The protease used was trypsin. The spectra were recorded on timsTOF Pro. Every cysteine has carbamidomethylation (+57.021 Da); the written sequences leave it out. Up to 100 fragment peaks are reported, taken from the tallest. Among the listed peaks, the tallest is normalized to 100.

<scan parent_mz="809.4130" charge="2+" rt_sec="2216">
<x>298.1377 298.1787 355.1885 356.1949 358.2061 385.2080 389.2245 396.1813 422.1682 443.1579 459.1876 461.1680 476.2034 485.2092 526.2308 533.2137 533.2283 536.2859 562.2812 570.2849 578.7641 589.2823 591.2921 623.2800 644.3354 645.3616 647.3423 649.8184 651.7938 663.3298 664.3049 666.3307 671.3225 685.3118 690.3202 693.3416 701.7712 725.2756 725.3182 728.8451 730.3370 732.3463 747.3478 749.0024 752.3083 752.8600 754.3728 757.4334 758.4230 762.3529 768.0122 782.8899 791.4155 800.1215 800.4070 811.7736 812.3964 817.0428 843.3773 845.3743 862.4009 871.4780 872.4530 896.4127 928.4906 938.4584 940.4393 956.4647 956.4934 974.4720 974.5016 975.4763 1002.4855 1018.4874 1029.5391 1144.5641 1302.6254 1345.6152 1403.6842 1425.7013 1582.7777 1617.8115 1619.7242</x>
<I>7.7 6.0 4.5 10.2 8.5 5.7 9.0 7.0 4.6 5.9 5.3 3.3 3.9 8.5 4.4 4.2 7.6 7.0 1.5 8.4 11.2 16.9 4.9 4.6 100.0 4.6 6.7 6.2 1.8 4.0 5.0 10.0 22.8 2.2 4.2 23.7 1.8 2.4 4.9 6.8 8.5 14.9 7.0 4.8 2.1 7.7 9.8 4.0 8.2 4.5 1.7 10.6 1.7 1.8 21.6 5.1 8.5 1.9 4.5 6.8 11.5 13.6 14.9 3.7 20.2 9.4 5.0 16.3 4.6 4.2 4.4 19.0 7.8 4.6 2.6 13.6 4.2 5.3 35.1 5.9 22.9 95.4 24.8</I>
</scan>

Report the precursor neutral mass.
1616.811 Da, i.e. (m/z − 1.00728) × 2.

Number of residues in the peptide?
A total of 16 residues.

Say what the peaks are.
{"y6": 644.3354, "y7": 757.4334, "y8": 871.4780, "y9": 928.4906, "y10": 1029.5391, "y11": 1144.5641, "y13": 1302.6254, "y14": 1403.6842, "y15²⁺": 752.8600, "b6": 589.2823, "b7": 690.3202, "b8": 747.3478, "b10": 974.4720, "y14-H2O²⁺": 693.3416, "b3-H2O": 298.1787, "b9-H2O": 843.3773, "b10-H2O": 956.4647, "b15-H2O": 1425.7013, "precursor-H2O²⁺": 800.4070, "precursor": 1617.8115}

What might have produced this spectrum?
ITTGTDTGNLPSADVR, very strong, 99%